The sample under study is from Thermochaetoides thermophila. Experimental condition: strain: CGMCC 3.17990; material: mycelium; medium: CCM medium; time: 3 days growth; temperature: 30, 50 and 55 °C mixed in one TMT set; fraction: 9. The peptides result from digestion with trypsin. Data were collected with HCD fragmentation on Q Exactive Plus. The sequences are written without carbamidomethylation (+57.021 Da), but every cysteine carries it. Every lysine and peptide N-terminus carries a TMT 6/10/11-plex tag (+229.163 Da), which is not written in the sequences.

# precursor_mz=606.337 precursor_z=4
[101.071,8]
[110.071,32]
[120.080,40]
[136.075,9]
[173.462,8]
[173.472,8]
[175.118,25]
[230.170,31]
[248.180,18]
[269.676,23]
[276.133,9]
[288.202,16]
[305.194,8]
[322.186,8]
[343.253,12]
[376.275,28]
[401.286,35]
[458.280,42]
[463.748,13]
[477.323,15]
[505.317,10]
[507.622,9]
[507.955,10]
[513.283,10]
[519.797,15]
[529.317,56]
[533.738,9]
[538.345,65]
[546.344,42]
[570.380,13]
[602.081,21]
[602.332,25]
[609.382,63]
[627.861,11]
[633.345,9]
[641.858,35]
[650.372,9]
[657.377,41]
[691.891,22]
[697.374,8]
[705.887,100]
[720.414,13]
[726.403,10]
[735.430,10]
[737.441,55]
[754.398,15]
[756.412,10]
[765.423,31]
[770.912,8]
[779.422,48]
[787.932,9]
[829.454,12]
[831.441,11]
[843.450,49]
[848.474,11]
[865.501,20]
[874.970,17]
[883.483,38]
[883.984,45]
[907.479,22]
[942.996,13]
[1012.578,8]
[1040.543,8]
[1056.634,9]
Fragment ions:
mz,ion
175.118,y1+
288.202,y2+
401.286,y3+
538.345,y4+
269.676,y4++
609.382,y5+
305.194,y5++
737.441,y6+
865.501,y7+
883.483,y14++
1040.543,y17++
343.253,b1+
458.280,b2+
529.317,b3+
657.377,b4+
519.797,b7++
641.858,b9++
705.887,b10++
779.422,b11++
843.450,b12++
907.479,b13++
942.996,b14++
720.414,y6-NH3+
848.474,y7-NH3+
874.970,y14-NH3++
633.345,b9-NH3++
697.374,b10-NH3++
770.912,b11-NH3++
602.081,prec-NH3++++
276.133,FQ internal
322.186,AHI internal
754.398,PQRPFQ internal
101.071,imm Q
110.071,imm H
120.080,imm F
230.170,whole tag
602.332,prec-NH3++++ M+1
883.984,y14++ M+1
ID: LDAQPQRPFQFQQAHIIR (99%)
PTMs: only the fixed ones
Elemental formula: C107[13C]4H173N32[15N]O28
Calculated monoisotopic mass: 2421.3232 Da
Share of listed intensity explained: 76%
Taxon: Chaetomium thermophilum
Observed mass: 2421.319 Da
Order not shown by the fragments: P5-R7, P8-F9